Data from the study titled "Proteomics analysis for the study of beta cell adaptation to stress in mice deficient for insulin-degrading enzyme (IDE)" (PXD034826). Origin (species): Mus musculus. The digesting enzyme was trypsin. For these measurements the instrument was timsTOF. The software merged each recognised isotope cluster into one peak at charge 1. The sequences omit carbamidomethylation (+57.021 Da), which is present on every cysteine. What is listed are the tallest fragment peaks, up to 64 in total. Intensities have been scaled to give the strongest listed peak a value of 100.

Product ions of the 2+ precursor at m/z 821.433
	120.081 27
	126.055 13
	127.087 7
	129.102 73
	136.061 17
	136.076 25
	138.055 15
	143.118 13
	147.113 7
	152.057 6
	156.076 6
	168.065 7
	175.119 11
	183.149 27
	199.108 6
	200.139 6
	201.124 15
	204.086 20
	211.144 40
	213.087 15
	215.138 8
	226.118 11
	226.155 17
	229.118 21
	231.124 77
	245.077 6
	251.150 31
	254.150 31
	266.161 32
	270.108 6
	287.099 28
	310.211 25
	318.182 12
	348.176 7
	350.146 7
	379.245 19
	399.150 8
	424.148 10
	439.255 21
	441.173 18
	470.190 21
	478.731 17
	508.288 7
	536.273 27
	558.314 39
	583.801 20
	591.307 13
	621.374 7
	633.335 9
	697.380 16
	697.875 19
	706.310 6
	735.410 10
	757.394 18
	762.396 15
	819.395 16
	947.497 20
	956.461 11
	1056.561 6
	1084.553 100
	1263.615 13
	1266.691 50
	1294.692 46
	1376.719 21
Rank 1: KHLEINPDHPIVET
Reliability: 99%
Bonds covered: 11 of 13; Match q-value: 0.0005; Protein match: Heat shock protein HSP 90-beta (Hsp90ab1, P11499); Measured neutral mass: 1640.851 Da; Order taken from the database: P7-D8, E13-T14
Fragment matches: {"b(2)": 266.161, "PIV internal": 310.211, "y(3)": 348.176, "PDH internal": 350.146, "b(3)": 379.245, "PIVE internal": 439.255, "b(4)": 508.288, "y(5)": 558.314, "b(10)++": 591.307, "b(5)": 621.374, "b(12)++": 697.380, "b(12)++ 13C": 697.875, "b(6)": 735.410, "y(13)++": 757.394, "b(8)": 947.497, "a(9)": 1056.561, "b(9)": 1084.553, "y(11)": 1263.615, "a(11)": 1266.691, "b(11)": 1294.692, "y(12)": 1376.719}